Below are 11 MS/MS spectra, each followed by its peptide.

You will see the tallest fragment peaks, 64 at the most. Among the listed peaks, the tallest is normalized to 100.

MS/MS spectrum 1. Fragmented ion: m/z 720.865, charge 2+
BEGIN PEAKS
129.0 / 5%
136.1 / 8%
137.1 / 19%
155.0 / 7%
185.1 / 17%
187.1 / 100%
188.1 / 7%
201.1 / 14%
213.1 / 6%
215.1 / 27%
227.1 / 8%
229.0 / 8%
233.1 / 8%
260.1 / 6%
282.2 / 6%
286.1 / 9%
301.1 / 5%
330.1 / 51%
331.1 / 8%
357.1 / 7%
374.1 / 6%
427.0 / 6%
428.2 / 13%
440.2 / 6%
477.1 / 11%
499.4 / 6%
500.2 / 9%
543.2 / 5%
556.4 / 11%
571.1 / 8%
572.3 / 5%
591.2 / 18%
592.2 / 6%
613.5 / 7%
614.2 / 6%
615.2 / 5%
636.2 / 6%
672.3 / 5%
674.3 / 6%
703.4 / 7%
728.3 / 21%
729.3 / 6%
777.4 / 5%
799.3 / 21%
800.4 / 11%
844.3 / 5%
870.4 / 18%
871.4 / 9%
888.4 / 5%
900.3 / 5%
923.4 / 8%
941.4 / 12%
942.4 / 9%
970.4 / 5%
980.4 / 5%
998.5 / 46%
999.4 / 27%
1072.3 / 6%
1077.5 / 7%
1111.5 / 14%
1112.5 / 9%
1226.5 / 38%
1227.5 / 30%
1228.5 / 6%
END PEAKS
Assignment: TIDLGAAAHYTGDK(+8)
ID confidence: 99%
Monoisotopic mass: 1439.7136 Da; Source protein: Clathrin interactor 1 (CLINT1, Q14677); Protein's organism: Homo sapiens; Precursor neutral mass: 1439.715 Da
Interpreted peaks: 136.1 [imm(Y)] | 137.1 [y1-18] | 155.0 [y1] | 187.1 [a2] | 215.1 [b2] | 330.1 [b3] | 428.2 [y4] | 500.2 [b5] | 543.2 [a6] | 556.4 [y11^2] | 591.2 [y5] | 592.2 [y5 isotope] | 728.3 [y6] | 729.3 [y6 isotope] | 799.3 [y7] | 800.4 [y7 isotope] | 870.4 [y8] | 871.4 [y8 isotope] | 923.4 [y9-18] | 941.4 [y9] | 942.4 [y9 isotope] | 980.4 [y10-18] | 998.5 [y10] | 999.4 [y10 isotope] | 1111.5 [y11] | 1112.5 [y11 isotope] | 1226.5 [y12] | 1227.5 [y12 isotope]

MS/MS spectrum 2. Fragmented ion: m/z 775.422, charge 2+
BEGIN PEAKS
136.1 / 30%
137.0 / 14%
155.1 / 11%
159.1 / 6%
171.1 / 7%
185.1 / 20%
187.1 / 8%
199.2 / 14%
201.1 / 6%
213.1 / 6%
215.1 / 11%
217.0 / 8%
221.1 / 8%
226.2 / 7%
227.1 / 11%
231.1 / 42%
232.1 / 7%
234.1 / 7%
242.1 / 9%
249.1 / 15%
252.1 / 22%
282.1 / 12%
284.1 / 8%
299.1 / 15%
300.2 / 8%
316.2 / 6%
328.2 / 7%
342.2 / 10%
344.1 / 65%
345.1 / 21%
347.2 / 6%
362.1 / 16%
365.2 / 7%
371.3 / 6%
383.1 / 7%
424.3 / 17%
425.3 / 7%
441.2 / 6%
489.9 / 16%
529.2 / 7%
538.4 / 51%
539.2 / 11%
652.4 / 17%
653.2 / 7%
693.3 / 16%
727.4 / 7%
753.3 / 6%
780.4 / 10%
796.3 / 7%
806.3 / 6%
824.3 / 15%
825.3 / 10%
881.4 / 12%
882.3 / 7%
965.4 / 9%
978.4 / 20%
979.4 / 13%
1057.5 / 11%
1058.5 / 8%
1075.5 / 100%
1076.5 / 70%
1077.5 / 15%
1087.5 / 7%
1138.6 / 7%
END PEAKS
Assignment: FTLLPPTSPGDTAPK(+8)
ID confidence: 99%
Monoisotopic mass: 1548.8279 Da; Source protein: Mannosyl-oligosaccharide glucosidase (MOGS, Q13724); Protein's organism: Homo sapiens; Precursor neutral mass: 1548.829 Da
Interpreted peaks: 155.1 [y1] | 221.1 [a2] | 231.1 [b2-18] | 234.1 [y2-18] | 249.1 [b2] | 252.1 [y2] | 344.1 [b3-18] | 347.2 [y7^2] | 362.1 [b3] | 424.3 [y4] | 441.2 [y9^2] | 489.9 [y10^2] | 529.2 [y11-18^2] | 538.4 [y11^2] | 539.2 [y5] | 652.4 [b6-17] | 653.2 [b6-17 isotope] | 693.3 [y7] | 780.4 [y8] | 881.4 [y9] | 882.3 [y9 isotope] | 978.4 [y10] | 979.4 [y10 isotope] | 1057.5 [y11-18] | 1075.5 [y11] | 1076.5 [y11 isotope]

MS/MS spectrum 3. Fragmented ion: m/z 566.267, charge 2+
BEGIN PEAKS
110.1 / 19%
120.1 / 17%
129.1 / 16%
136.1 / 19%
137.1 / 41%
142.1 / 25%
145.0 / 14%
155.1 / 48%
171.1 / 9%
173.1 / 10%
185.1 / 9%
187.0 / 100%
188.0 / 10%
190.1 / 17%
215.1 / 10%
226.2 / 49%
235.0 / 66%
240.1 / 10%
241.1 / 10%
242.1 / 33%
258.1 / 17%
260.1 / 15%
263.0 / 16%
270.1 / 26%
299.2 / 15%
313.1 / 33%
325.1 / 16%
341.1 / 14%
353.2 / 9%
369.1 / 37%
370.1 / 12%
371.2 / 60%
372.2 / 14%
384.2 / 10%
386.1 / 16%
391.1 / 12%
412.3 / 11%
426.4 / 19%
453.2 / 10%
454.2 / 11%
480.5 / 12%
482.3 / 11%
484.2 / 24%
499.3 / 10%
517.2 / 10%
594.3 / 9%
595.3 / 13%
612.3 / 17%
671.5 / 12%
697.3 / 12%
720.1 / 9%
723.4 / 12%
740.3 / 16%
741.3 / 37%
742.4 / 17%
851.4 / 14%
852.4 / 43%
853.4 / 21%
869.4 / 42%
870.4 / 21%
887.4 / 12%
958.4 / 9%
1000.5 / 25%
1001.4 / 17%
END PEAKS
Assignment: MMQEQITDK(+8)
ID confidence: 99%
Monoisotopic mass: 1130.5191 Da; Source protein: Pre-mRNA-splicing factor CWC22 homolog (CWC22, Q9HCG8); Protein's organism: Homo sapiens; Precursor neutral mass: 1130.519 Da
Interpreted peaks: 137.1 [y1-18] | 155.1 [y1] | 235.0 [a2] | 263.0 [b2] | 270.1 [y2] | 353.2 [y3-18] | 371.2 [y3] | 372.2 [y3 isotope] | 391.1 [b3] | 484.2 [y4] | 594.3 [y5-18] | 595.3 [y5-17] | 612.3 [y5] | 723.4 [y6-18] | 741.3 [y6] | 742.4 [y6 isotope] | 851.4 [y7-18] | 852.4 [y7-17] | 853.4 [y7-17 isotope] | 869.4 [y7] | 870.4 [y7 isotope] | 1000.5 [y8] | 1001.4 [y8 isotope]

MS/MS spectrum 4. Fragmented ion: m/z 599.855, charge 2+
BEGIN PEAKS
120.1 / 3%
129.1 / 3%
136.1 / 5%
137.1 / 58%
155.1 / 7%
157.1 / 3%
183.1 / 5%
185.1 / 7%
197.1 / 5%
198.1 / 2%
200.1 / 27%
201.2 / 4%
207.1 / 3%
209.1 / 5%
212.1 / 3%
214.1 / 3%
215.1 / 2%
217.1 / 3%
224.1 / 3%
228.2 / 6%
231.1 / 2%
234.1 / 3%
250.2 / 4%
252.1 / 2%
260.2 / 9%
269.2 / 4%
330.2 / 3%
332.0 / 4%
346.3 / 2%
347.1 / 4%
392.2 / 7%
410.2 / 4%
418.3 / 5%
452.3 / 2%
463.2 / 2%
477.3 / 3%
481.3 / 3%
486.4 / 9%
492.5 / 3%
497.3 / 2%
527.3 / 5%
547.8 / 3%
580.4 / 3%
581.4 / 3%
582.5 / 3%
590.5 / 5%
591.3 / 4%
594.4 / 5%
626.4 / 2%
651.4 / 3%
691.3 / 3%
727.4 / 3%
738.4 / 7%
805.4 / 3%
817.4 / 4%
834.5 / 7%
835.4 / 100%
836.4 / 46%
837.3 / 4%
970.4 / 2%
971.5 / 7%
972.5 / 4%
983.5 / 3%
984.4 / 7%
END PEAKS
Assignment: NLK(+8)PSAVAPQR(+10)
ID confidence: 99%
Monoisotopic mass: 1197.6949 Da; Source protein: Exportin-6 (XPO6, Q96QU8); Protein's organism: Homo sapiens; Precursor neutral mass: 1197.695 Da
Interpreted peaks: 185.1 [y1] | 200.1 [a2] | 228.2 [b2] | 346.3 [b3-18] | 347.1 [b3-17] | 392.2 [y3-18] | 410.2 [y3] | 463.2 [y4-18] | 481.3 [y4] | 486.4 [y9^2] | 651.4 [y6] | 738.4 [y7] | 817.4 [y8-18] | 835.4 [y8] | 836.4 [y8 isotope] | 971.5 [y9] | 972.5 [y9 isotope]

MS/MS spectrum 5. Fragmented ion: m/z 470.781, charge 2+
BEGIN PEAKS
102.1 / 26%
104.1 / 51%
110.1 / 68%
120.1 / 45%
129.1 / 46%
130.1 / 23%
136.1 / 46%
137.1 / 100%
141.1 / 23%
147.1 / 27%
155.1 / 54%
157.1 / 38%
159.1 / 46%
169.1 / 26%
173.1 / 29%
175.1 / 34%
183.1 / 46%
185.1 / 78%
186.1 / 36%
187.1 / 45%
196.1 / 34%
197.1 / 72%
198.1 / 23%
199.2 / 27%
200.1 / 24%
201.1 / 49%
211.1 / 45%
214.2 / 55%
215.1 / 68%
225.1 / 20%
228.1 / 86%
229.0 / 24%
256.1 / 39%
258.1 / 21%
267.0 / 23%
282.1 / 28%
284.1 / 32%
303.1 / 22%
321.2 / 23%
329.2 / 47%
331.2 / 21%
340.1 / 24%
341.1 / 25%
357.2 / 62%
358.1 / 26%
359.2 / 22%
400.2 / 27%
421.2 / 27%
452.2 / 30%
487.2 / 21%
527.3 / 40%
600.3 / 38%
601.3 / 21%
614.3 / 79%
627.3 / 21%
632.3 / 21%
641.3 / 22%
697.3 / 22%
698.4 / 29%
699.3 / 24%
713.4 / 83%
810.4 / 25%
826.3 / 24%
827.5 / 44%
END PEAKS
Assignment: INVSGLTTK(+8)
ID confidence: 99%
Monoisotopic mass: 939.5480 Da; Source protein: Aspartate aminotransferase, cytoplasmic (GOT1, P17174); Protein's organism: Homo sapiens; Precursor neutral mass: 939.547 Da
Interpreted peaks: 137.1 [y1-18] | 155.1 [y1] | 211.1 [b2-17] | 228.1 [b2] | 256.1 [y2] | 340.1 [y3-17] | 357.2 [y3] | 527.3 [y5] | 614.3 [y6] | 713.4 [y7] | 810.4 [y8-17] | 827.5 [y8]

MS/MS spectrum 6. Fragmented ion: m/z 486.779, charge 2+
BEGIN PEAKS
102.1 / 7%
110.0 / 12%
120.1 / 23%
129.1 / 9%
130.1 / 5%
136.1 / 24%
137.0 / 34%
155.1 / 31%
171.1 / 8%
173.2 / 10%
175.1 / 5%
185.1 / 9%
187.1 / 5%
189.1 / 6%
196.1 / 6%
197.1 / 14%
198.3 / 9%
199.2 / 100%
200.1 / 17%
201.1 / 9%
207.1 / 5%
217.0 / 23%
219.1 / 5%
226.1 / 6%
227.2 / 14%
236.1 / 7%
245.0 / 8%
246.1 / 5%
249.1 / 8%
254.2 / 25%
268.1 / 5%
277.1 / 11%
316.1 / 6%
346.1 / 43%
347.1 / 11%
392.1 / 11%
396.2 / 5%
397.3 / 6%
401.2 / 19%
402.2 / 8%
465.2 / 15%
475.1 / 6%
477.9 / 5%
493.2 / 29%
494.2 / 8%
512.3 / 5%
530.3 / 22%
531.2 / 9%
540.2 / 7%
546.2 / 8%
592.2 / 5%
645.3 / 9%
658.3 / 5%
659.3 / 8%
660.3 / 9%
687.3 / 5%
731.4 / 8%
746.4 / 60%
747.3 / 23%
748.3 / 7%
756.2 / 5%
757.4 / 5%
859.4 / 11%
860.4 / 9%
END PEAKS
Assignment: LITDEFVK(+8)
ID confidence: 99%
Monoisotopic mass: 971.5419 Da; Precursor neutral mass: 971.543 Da
Interpreted peaks: 120.1 [imm(F)] | 137.0 [y1-18] | 155.1 [y1] | 199.2 [a2] | 227.2 [b2] | 236.1 [y2-18] | 254.2 [y2] | 401.2 [y3] | 477.9 [precursor-18^2] | 512.3 [y4-18] | 530.3 [y4] | 531.2 [y4 isotope] | 645.3 [y5] | 746.4 [y6] | 747.3 [y6 isotope] | 859.4 [y7]

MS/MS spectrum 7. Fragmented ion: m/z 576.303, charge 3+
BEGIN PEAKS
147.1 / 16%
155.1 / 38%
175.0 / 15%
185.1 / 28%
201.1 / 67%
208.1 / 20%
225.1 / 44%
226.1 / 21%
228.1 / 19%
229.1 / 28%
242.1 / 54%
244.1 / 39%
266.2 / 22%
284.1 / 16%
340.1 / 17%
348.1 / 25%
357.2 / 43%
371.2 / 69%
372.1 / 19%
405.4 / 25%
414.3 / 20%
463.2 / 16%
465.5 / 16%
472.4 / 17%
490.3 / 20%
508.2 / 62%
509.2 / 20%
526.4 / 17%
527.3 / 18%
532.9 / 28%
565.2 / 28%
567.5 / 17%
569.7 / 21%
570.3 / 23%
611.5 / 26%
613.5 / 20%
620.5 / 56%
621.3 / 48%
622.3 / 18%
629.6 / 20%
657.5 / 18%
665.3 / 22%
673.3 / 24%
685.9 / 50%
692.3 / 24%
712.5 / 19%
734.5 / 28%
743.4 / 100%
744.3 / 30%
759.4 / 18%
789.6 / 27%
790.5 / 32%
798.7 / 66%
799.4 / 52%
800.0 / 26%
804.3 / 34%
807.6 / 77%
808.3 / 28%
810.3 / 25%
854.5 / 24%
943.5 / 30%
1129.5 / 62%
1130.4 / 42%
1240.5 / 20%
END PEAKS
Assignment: LQDLQGEK(+8)DALHSEK(+8)
ID confidence: 99%
Monoisotopic mass: 1725.8868 Da; Source protein: Protein diaphanous homolog 1 (DIAPH1, O60610); Protein's organism: Homo sapiens; Precursor neutral mass: 1725.887 Da
Interpreted peaks: 155.1 [y1] | 225.1 [b2-17] | 242.1 [b2] | 266.2 [y2-18] | 284.1 [y2] | 340.1 [b3-17] | 357.2 [b3] | 371.2 [y3] | 372.1 [y3 isotope] | 463.2 [y8-18^2] | 472.4 [y8^2] | 508.2 [y4] | 509.2 [y4 isotope] | 565.2 [y10^2] | 621.3 [y5] | 622.3 [y5 isotope] | 629.6 [y11^2] | 685.9 [y12^2] | 692.3 [y6] | 734.5 [y13-18^2] | 743.4 [y13^2] | 807.6 [y14^2] | 943.5 [y8] | 1129.5 [y10] | 1130.4 [y10 isotope] | 1240.5 [y11-17]

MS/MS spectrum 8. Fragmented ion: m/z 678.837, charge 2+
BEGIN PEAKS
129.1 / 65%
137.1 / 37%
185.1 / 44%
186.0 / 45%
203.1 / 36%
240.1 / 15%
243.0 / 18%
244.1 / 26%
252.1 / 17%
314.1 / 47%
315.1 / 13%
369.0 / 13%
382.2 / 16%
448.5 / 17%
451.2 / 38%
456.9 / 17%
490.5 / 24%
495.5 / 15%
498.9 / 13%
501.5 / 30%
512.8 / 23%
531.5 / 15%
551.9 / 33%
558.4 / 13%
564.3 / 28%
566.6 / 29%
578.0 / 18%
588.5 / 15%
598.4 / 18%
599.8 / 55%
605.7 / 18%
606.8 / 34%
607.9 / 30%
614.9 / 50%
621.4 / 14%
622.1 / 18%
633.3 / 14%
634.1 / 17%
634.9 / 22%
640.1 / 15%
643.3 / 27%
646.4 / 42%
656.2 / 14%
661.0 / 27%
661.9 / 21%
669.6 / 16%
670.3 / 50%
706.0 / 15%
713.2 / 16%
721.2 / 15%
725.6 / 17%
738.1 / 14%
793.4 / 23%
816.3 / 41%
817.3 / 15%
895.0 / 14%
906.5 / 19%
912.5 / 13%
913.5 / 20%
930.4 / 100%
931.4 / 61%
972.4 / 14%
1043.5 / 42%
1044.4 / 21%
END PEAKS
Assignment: AGGQINHDLHER(+10)
ID confidence: 99%
Monoisotopic mass: 1355.6570 Da; Source protein: Midasin (MDN1, Q9NU22); Protein's organism: Homo sapiens; Precursor neutral mass: 1355.659 Da
Interpreted peaks: 129.1 [b2] | 185.1 [y1] | 186.0 [b3] | 314.1 [y2 or b4] | 451.2 [y3] | 564.3 [y4] | 614.9 [y10^2] | 643.3 [y11^2] | 793.4 [b8] | 816.3 [y6] | 817.3 [y6 isotope] | 906.5 [b9] | 930.4 [y7] | 931.4 [y7 isotope] | 1043.5 [y8] | 1044.4 [y8 isotope]

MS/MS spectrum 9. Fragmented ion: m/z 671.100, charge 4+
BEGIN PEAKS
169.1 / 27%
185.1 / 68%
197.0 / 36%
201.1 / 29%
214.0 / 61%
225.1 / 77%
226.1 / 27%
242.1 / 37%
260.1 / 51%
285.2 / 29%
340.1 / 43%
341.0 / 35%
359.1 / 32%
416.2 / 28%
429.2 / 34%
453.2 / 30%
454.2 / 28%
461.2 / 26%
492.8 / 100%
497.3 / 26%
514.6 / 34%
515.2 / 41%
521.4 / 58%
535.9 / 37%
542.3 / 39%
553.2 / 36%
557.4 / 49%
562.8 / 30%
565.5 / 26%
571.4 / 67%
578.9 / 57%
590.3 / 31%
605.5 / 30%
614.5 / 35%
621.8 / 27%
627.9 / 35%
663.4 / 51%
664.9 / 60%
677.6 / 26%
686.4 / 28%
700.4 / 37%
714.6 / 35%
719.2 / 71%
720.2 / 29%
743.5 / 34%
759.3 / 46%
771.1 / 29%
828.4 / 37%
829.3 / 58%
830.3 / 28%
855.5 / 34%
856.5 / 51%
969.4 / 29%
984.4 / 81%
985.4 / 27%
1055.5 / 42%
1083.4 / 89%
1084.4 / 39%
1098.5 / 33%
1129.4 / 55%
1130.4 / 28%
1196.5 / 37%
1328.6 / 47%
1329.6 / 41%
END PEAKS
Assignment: SHDLK(+8)PNGGNILVTEENK(+8)EEYIR(+10)
ID confidence: 99%
Monoisotopic mass: 2680.3667 Da; Source protein: E3 ubiquitin-protein ligase Itchy homolog (ITCH, Q96J02); Protein's organism: Homo sapiens; Precursor neutral mass: 2680.371 Da
Interpreted peaks: 185.1 [y1] | 197.0 [a2] | 225.1 [b2] | 340.1 [b3] | 429.2 [b8^2] | 453.2 [b4] | 461.2 [y3] | 514.6 [y12^3 or b10^2] | 571.4 [b11^2] | 590.3 [y4] | 627.9 [b12^2] | 664.9 [y10^2] | 677.6 [b13^2] | 686.4 [b6] | 714.6 [y11^2] | 719.2 [y5] | 720.2 [y5 isotope] | 771.1 [y12^2] | 855.5 [y6] | 969.4 [y7] | 1098.5 [y8] | 1328.6 [y10] | 1329.6 [y10 isotope]

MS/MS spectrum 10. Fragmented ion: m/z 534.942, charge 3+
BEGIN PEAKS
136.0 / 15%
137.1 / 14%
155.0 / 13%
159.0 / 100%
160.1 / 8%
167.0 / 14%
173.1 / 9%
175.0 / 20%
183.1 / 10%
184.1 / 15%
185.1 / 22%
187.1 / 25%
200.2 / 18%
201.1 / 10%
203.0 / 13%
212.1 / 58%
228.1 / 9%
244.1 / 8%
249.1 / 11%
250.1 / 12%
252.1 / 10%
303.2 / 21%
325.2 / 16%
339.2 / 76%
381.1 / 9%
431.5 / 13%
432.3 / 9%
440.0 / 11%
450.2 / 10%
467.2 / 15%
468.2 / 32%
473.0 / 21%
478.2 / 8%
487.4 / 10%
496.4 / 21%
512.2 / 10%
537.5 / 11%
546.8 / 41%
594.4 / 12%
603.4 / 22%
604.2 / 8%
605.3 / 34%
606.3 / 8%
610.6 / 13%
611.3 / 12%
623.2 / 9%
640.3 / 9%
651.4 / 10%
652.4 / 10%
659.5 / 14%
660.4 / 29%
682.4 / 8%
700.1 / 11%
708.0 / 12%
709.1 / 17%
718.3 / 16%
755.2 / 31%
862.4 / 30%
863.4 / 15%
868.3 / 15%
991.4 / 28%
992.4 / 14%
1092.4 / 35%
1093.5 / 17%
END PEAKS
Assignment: SVPNLTEGSLHEPGR(+10)
ID confidence: 99%
Monoisotopic mass: 1601.8037 Da; Source protein: Ankyrin repeat domain-containing protein 27 (ANKRD27, Q96NW4); Protein's organism: Homo sapiens; Precursor neutral mass: 1601.804 Da
Interpreted peaks: 159.0 [a2] | 185.1 [y1] | 187.1 [b2] | 303.2 [y5^2] | 339.2 [y3] | 381.1 [b4-17] | 450.2 [y4-18] | 468.2 [y4] | 496.4 [y9^2] | 546.8 [y10^2] | 603.4 [y11^2] | 605.3 [y5] | 606.3 [y5 isotope] | 660.4 [y12^2] | 709.1 [y13^2] | 718.3 [y6] | 862.4 [y8] | 863.4 [y8 isotope] | 991.4 [y9] | 992.4 [y9 isotope] | 1092.4 [y10] | 1093.5 [y10 isotope]

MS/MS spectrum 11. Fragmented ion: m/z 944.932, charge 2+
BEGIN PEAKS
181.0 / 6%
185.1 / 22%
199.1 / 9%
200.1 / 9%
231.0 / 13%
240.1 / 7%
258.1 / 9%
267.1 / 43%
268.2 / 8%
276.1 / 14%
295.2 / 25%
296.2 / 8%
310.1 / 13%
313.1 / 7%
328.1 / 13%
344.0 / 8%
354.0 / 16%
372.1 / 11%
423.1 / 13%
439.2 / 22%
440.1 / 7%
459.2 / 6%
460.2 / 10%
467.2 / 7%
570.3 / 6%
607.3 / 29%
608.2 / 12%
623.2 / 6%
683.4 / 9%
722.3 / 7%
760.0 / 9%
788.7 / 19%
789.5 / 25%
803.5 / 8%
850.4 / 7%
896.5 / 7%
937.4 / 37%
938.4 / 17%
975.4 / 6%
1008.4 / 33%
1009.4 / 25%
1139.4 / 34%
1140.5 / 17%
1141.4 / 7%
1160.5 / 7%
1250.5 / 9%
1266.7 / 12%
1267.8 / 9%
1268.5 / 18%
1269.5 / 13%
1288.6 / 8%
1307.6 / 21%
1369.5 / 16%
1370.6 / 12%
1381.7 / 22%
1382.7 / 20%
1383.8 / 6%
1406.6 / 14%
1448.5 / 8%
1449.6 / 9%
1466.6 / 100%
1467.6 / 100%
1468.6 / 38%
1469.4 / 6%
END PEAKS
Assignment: FFQPTEMASQDFFQR(+10)
ID confidence: 99%
Monoisotopic mass: 1887.8489 Da; Source protein: AP-2 complex subunit alpha-2 (AP2A2, O94973); Protein's organism: Homo sapiens; Precursor neutral mass: 1887.849 Da
Interpreted peaks: 185.1 [y1] | 267.1 [a2] | 295.2 [b2 or y2-18] | 313.1 [y2] | 423.1 [b3] | 460.2 [y3] | 570.3 [y9^2] | 607.3 [y4] | 608.2 [y4 isotope] | 722.3 [y5] | 850.4 [y6] | 937.4 [y7] | 938.4 [y7 isotope] | 1008.4 [y8] | 1009.4 [y8 isotope] | 1139.4 [y9] | 1140.5 [y9 isotope] | 1250.5 [y10-18] | 1268.5 [y10] | 1269.5 [y10 isotope] | 1369.5 [y11] | 1370.6 [y11 isotope] | 1448.5 [y12-18] | 1449.6 [y12-17] | 1466.6 [y12] | 1467.6 [y12 isotope]

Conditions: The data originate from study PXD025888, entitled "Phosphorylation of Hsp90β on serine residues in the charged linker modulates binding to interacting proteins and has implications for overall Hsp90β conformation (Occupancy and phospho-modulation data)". Sample species: Homo sapiens. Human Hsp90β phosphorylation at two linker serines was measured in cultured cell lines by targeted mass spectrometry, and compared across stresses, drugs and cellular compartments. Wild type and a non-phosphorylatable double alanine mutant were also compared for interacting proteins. Mass spectrometer used: Orbitrap Fusion. Low-resolution MS/MS; allow 0.5 m/z on fragment masses.